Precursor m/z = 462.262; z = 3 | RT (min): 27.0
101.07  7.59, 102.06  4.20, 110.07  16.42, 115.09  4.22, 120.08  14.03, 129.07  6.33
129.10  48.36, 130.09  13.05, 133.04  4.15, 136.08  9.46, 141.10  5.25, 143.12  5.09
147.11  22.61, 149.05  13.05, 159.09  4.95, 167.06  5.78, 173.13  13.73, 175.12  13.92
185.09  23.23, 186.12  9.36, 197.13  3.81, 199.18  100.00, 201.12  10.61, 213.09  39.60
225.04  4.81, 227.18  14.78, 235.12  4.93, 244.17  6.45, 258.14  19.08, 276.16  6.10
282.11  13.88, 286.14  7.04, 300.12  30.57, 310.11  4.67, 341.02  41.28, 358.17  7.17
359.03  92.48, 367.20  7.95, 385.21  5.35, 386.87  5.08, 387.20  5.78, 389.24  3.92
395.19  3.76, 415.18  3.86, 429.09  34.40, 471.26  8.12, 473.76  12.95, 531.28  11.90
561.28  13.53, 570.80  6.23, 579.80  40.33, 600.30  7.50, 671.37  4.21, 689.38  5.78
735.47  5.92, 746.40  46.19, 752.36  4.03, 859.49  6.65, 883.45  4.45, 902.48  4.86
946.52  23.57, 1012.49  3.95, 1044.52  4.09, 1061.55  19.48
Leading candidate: LIPDSIGKD[Carbamidomethyl]IEK (85%) / LIPDSIGK[Carbamidomethyl]DIEK (5%)
Positional isomers that this scan does not fully resolve.
Modified residues: carbamidomethylation on D9; Intensity explained: 52%; Cleavages seen: 10 of 11; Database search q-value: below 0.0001; From protein: Small ribosomal subunit protein eS1 (RPS3A, P61247); Organism: Homo sapiens; Precursor neutral mass: 1383.764 Da; Order taken from the database: none
Ions assigned, taking the likeliest candidate: 147.11 = y1, 276.16 = y2, 389.24 = y3, 561.28 = y4, 689.38 = y5, 746.40 = y6, 859.49 = y7, 946.52 = y8, 473.76 = y8^2, 1061.55 = y9, 531.28 = y9^2, 579.80 = y10^2, 386.87 = y10^3, 227.18 = b2, 129.10 = y1-18, 130.09 = y1-17, 258.14 = y2-18, 671.37 = y5-18, 1044.52 = y9-17, 570.80 = y10-18^2, 199.18 = a2, 282.11 = internal-PDS-18, 300.12 = internal-PDS, 358.17 = internal-GKD[Carbamidomethyl], 415.18 = internal-D[Carbamidomethyl]IE, 102.06 = immonium E, 387.20 = y10^3 isotope

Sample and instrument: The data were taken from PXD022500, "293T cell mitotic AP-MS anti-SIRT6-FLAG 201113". The sample originates from Homo sapiens. Sample conditions: strain: HEK293T; material: cells; treatment: paclitaxel (mitotic arrest); time: mitosis; medium: DMEM with 10% fetal bovine serum; extract: anti-FLAG immunoprecipitation, in-gel digest. Digestion protease: trypsin. Spectra were acquired by HCD fragmentation; the instrument was Q Exactive HF.